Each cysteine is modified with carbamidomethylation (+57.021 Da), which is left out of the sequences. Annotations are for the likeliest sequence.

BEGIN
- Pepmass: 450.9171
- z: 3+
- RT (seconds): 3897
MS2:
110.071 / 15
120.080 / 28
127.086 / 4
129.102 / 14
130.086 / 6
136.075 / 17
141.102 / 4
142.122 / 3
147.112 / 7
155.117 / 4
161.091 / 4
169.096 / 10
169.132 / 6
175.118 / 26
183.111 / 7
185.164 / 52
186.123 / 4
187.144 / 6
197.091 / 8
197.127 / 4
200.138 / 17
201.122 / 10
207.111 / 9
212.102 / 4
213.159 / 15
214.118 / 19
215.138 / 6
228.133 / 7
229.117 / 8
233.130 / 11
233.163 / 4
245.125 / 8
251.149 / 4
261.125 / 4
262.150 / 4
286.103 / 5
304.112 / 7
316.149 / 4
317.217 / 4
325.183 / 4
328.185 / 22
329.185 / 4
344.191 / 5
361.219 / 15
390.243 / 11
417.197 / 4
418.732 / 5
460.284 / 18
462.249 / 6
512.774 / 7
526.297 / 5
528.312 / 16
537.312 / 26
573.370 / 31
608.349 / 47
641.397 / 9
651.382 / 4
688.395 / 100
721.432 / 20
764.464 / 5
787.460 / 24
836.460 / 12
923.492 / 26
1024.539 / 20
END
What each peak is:
| m/z | ion |
|---|---|
| 175.118 | y1 |
| 390.243 | y3 |
| 537.312 | y4 |
| 608.349 | y5 |
| 721.432 | y6 |
| 361.219 | y6²⁺ |
| 836.460 | y7 |
| 418.732 | y7²⁺ |
| 923.492 | y8 |
| 462.249 | y8²⁺ |
| 1024.539 | y9 |
| 512.774 | y9²⁺ |
| 214.118 | b2 |
| 197.091 | b2-NH3 |
| 186.123 | a2 |
| 286.103 | internal TSD-H2O |
| 304.112 | internal TSD |
| 316.149 | internal SDI |
| 417.197 | internal LTSD |
| 120.080 | imm(F) |
Suggested sequence: VNLTSDIAFSKR
Confidence in the match: high
Modified residues: none
Molecular formula: C59H99N17O19
Monoisotopic mass: 1349.7303 Da
Precursor mass error: -0.6 ppm
Bonds covered: 9 of 11
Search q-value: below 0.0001
Source protein: Large ribosomal subunit protein eL22 (MEDL_2875, A0A8S3PTP6)
Protein positions: 151-162
Taxon: Mytilus edulis

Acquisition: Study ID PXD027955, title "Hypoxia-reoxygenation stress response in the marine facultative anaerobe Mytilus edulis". Origin (species): Mytilus edulis. Sample conditions: material: digestive gland mitochondria; extract: phosphoprotein enrichment; treatment: normoxic control. The enzyme used for digestion was trypsin. Instrument: Q Exactive.